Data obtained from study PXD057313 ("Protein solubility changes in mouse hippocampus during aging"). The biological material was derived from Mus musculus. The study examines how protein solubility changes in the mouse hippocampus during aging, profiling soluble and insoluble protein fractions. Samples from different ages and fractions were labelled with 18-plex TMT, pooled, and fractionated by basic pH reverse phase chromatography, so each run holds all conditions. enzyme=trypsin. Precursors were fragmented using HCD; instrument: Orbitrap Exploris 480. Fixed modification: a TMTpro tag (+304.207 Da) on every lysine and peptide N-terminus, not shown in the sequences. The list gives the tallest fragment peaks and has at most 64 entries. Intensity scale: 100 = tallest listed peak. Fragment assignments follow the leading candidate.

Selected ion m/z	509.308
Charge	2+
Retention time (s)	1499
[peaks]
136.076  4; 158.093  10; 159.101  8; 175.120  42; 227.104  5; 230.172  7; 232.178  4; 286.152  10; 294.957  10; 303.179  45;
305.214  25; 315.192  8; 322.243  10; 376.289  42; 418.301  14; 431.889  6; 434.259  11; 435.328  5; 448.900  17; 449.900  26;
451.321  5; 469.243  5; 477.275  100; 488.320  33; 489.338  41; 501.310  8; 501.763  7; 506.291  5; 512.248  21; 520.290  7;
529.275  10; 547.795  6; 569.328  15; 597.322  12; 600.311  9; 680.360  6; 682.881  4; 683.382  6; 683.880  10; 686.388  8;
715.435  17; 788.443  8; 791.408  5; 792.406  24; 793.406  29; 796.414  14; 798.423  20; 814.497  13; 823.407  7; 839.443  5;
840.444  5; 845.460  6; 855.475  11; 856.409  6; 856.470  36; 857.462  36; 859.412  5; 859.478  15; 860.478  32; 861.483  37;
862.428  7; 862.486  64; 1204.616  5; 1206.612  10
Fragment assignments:
* 175.120 = y1 +R
* 303.179 = y3 +GA
* 529.275 = y5 +PE
* 600.311 = y6 +A
* 418.301 = b1 +L
* 489.338 = b2 +A
* 715.435 = b4 +PE
* 158.093 = y1-17
* 286.152 = y3-17
* 512.248 = y5-17
* 305.214 = whole tag
Possible sequences: {"LAPEGAR": 0.65, "LAEPGAR": 0.10}
The order of two neighbouring residues is in doubt.
Measured neutral mass: 1016.601 Da